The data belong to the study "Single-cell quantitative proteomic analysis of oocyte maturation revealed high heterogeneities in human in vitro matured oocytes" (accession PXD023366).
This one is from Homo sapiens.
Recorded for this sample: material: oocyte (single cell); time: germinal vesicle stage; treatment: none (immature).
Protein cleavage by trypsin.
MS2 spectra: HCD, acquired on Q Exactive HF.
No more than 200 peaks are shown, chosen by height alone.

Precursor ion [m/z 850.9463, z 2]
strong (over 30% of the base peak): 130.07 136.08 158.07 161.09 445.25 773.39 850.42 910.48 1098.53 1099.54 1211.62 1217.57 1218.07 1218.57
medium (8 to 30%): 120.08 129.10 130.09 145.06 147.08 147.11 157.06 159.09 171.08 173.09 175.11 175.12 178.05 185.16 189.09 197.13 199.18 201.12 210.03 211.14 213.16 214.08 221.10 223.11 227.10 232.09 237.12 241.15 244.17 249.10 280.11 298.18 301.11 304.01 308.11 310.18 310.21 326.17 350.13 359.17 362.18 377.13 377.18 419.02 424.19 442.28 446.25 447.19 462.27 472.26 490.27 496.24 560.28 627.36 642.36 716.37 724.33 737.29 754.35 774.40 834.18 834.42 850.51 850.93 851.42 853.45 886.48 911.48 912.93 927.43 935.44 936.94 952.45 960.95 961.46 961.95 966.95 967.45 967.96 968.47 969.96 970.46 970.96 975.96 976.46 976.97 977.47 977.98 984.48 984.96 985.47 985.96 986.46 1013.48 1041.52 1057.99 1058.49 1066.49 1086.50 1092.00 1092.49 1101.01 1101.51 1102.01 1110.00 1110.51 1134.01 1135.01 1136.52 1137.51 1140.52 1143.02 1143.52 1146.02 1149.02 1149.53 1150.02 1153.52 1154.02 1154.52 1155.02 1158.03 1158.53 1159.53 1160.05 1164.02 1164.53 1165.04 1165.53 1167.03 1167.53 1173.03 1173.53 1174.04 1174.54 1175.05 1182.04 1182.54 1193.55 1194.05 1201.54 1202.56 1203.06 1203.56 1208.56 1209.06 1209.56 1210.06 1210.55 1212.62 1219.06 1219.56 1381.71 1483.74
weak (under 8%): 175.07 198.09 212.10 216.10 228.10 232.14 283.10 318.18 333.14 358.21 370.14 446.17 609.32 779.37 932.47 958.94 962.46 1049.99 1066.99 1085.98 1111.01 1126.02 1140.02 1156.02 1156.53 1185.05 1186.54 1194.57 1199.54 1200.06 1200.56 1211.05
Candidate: TAFGLLGMGPEGQPLGR
Certainty: very high
Modified residues: none | Chemical formula: C75H121N21O22S | Calculated mass: 1699.8716 Da | Precursor error: +3.8 ppm | Explained intensity: 17% | Protein match: Major vault protein (MVP, Q14764) | Taxon: Homo sapiens | Precursor neutral mass: 1699.878 Da | Peptide ends: one end was not made by the enzyme | Order taken from the database: T1-A2, P10-E11, G12-Q13, P14-L15
Marked peaks: 120.08 [imm. F], 173.09 [b2], 175.12 [y1], 232.14 [y2], 318.18 [int FGL], 359.17 [b4-H2O], 377.18 [b4], 442.28 [y4], 462.27 [a5], 472.26 [b5-H2O], 490.27 [b5], 627.36 [y6], 642.36 [b7-H2O], 853.45 [y8], 910.48 [y9], 911.48 [y9 13C], 1041.52 [y10], 1098.53 [y11], 1099.54 [y11 13C], 1211.62 [y12], 1212.62 [y12 13C], 1381.71 [y14]